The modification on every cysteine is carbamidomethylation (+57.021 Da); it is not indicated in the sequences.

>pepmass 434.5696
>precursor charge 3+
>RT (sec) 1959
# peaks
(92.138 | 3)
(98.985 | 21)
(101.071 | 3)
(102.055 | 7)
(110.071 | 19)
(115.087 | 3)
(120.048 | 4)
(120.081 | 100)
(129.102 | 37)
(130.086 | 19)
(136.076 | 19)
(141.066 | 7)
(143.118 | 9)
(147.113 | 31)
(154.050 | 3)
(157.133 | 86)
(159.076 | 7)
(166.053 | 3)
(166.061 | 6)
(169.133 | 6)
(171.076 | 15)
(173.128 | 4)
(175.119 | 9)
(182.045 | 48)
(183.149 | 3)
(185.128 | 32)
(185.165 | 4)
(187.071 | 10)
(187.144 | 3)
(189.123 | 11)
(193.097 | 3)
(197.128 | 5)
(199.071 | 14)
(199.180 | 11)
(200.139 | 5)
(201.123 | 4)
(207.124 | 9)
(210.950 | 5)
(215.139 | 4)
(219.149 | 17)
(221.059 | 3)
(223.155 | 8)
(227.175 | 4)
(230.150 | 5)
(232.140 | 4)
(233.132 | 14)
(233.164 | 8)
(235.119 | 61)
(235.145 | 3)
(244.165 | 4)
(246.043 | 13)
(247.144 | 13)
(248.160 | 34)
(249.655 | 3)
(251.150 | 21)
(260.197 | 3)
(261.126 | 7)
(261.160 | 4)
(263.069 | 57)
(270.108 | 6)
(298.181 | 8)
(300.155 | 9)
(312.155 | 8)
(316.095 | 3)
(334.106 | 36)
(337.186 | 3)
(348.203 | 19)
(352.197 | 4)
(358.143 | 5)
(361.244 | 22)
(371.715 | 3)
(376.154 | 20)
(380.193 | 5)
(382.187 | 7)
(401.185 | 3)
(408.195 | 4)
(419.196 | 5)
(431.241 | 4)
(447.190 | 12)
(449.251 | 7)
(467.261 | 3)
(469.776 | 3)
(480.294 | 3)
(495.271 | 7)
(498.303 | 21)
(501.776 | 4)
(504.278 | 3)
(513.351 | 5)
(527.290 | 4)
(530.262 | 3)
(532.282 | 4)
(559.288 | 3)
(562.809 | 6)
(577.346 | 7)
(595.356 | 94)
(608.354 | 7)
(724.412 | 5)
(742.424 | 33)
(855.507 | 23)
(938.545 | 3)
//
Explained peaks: imm. F (120.081), y5 (595.356), a2 (157.133), int(PH) (235.119), int(DM(+15.99)) (263.069), y1-H2O (129.102), int(ADM(+15.99)) (334.106), y2 (248.160), y6 (742.424), b2 (185.128), y1 (147.113), y7 (855.507), y3 (361.244), y4 (498.303), int(HI) (251.150), int(DM(+15.99)L) (376.154), y1-NH3 (130.086), imm. H (110.071), int(PHI) (348.203), int(M(+15.99)L-CO) (233.132), b4 (447.190), int(AD) (187.071), int(PH-CO) (207.124), b3 (300.155), y5^2 (298.181), int(HI-CO) (223.155), int(LF-CO) (233.164), int(PHIT) (449.251), int(LFPH) (495.271), int(M(+15.99)L) (261.126), int(FPH) (382.187), y5-H2O (577.346), int(AD-CO) (159.076), a4 (419.196), y2-H2O (230.150), int(IT-H2O) (197.128), y6-H2O (724.412), int(M(+15.99)LF) (408.195), int(HIT) (352.197), int(LF) (261.160), int(IT) (215.139), y8^2 (501.776), y9-CH4SO^2 (527.290), y8-CH4SO^2 (469.776), int(IT-CO) (187.144), y6^2 (371.715), y4^2 (249.655), y8-CH4SO (938.545), y4-H2O (480.294), y9^2 (559.288)
Top hit: LADM(+15.99)LFPHITK [99%]
Modifications: oxidation on M4
Monoisotopic mass: 1300.6849 Da
Matched intensity: 72%
Backbone bonds with an ion: 9 of 10
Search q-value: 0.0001
Protein match: Glutamate--tRNA ligase (gltX, A3DD54)
Protein's organism: Acetivibrio thermocellus
Neutral mass: 1300.687 Da

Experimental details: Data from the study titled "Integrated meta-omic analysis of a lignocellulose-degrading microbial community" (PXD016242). Sample details: organism: SEM1b microbial consortium (Ruminiclostridium thermocellum, Coprothermobacter proteolyticus, Methanothermobacter thermautotrophicus and others); material: cells from culture; medium: spruce cellulose medium; time: 23 h. Protease used: trypsin. The fragmentation method was HCD, and the measurements were made on Q Exactive.